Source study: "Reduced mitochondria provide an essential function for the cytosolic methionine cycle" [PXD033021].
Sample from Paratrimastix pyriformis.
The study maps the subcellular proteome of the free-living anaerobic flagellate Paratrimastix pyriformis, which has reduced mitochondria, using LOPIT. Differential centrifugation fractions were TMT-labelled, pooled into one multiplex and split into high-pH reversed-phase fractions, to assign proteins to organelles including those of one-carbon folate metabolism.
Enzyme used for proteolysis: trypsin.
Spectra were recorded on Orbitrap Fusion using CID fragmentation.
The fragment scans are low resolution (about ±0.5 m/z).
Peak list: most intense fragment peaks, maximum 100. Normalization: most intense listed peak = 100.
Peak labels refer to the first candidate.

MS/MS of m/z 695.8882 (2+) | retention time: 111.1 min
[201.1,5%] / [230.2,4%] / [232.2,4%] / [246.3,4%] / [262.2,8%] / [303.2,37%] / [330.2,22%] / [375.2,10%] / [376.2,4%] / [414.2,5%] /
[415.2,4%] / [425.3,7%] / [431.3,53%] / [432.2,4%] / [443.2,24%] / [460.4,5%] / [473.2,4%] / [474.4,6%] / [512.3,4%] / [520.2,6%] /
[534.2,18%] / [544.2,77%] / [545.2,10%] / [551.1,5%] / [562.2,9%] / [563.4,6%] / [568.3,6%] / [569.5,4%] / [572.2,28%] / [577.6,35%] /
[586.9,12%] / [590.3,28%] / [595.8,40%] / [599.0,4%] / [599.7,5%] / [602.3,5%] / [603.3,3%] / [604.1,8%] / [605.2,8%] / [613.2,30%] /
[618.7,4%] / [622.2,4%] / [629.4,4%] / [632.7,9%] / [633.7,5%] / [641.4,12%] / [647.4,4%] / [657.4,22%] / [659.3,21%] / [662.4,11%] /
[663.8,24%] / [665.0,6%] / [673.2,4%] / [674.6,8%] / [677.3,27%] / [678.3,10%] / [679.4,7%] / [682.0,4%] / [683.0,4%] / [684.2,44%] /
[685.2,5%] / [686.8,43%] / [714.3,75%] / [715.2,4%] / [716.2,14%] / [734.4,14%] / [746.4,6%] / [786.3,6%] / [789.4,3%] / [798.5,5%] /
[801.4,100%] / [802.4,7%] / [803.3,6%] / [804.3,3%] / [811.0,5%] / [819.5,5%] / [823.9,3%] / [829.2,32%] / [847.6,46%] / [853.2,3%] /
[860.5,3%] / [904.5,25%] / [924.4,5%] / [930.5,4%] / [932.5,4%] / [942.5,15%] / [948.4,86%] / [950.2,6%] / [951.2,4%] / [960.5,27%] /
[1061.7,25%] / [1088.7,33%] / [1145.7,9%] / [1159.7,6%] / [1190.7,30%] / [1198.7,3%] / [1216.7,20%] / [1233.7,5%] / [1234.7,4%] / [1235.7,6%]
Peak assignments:
201.1	b_2
246.3	y_2
303.2	y_3
330.2	b_3
414.2	y_4-NH3
425.3	b_4-H2O
431.3	y_4
432.2	y_4 isotope
443.2	b_4
544.2	y_5
545.2	y_5 isotope
562.2	a_5
572.2	b_5-H2O
586.9	y_11-H2O(2+)
590.3	b_5
595.8	y_11(2+)
657.4	y_6
659.3	b_6-H2O
677.3	b_6
678.3	b_6 isotope
686.8	prec-H2O(2+)
714.3	y_7
715.2	y_7 isotope
716.2	b_7-H2O
734.4	b_7
801.4	y_8
802.4	y_8 isotope
847.6	b_8
930.5	y_9-H2O
942.5	b_9-H2O
948.4	y_9
960.5	b_9
1061.7	y_10
1088.7	b_10
1145.7	b_11
1190.7	y_11
1198.7	b_12-H2O
1216.7	b_12
Candidates, best first:
  TVELFSGIIQGAR - 99%
Modifications: none; Calculated mass: 1389.7616 Da; Precursor mass error: +0.2 ppm; Matched intensity: 67%; Bonds covered: 11 of 12; Precursor neutral mass: 1389.762 Da; Order not fixed by the main ion series: T1-V2